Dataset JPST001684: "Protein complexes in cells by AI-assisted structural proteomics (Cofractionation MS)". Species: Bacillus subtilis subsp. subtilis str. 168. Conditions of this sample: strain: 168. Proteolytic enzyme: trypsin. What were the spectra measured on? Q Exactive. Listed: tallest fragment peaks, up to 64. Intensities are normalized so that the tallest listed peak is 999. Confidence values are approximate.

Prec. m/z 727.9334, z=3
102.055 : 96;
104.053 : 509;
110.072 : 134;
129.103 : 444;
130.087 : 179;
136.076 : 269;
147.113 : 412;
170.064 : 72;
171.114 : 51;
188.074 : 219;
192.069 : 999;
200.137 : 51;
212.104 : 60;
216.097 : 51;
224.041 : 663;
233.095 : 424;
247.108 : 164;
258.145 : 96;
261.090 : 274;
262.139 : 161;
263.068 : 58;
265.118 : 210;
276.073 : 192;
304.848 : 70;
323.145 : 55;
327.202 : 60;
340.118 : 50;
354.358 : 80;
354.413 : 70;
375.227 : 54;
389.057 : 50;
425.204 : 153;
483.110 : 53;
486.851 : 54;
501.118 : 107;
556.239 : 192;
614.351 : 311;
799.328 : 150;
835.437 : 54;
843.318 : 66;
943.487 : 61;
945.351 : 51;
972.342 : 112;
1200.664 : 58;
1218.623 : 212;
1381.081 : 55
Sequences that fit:
* EYGQHMDEMDM[+15.9949]NEMYDK 0.50
* EYGQHMDEM[+15.9949]DMNEMYDK 0.35
* other 0.15
Observed mass: 2180.778 Da
Assigned peaks, assuming the first: a1 = 102.055, immonium M = 104.053, immonium H = 110.072, y1-H2O = 129.103, y1-NH3 = 130.087, immonium Y = 136.076, y1 = 147.113, y2 = 262.139, a2 = 265.118, GQH internal = 323.145, y3 = 425.204, y4 = 556.239, y6 = 799.328, b7-H2O = 843.318, y15^2+ = 945.351, b8-H2O = 972.342